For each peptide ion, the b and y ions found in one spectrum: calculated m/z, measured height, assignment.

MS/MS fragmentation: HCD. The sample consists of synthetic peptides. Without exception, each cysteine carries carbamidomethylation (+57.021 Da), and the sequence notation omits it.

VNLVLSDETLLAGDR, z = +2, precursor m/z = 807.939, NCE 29
175.12 7 y1
214.12 73 b2
290.15 1 y2
327.20 100 b3
347.17 11 y3
418.20 14 y4
426.27 21 b4
531.29 10 y5
539.36 4 b5
595.31 1 y11(2+)
626.39 1 b6
644.37 5 y6
644.84 1 y12(2+)
701.38 1 y13(2+)
741.41 1 b7
745.42 8 y7
758.40 1 y14(2+)
870.46 1 b8
874.46 9 y8
971.50 1 b9
989.49 14 y9
1076.52 52 y10
1084.59 1 b10
1189.61 63 y11
1197.67 1 b11
1288.67 18 y12
1401.76 5 y13
1515.80 1 y14

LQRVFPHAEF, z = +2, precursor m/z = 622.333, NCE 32
166.09 50 y1
242.15 5 b2
322.70 16 b5(2+)
371.22 22 b6(2+)
374.18 6 y6(2+)
398.25 15 b3
439.75 100 b7(2+)
475.27 86 b8(2+)
497.32 9 b4
503.22 12 y4
539.79 46 b9(2+)
600.28 26 y5
644.39 98 b5
741.44 22 b6
878.50 29 b7
1002.52 8 y8

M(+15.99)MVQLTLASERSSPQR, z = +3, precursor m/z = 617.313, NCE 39
175.12 74 y1
244.13 7 y4(2+)
279.08 62 b2
303.18 3 y2
365.70 14 y6(2+)
378.15 9 b3
400.23 10 y3
430.22 4 y7(2+)
473.74 5 y8(2+)
487.26 9 y4
509.26 10 y9(2+)
565.80 18 y10(2+)
574.29 17 y5
616.32 58 y11(2+)
672.87 60 y12(2+)
730.40 4 y6
736.89 73 y13(2+)
786.43 100 y14(2+)
946.47 7 y8
991.50 4 b9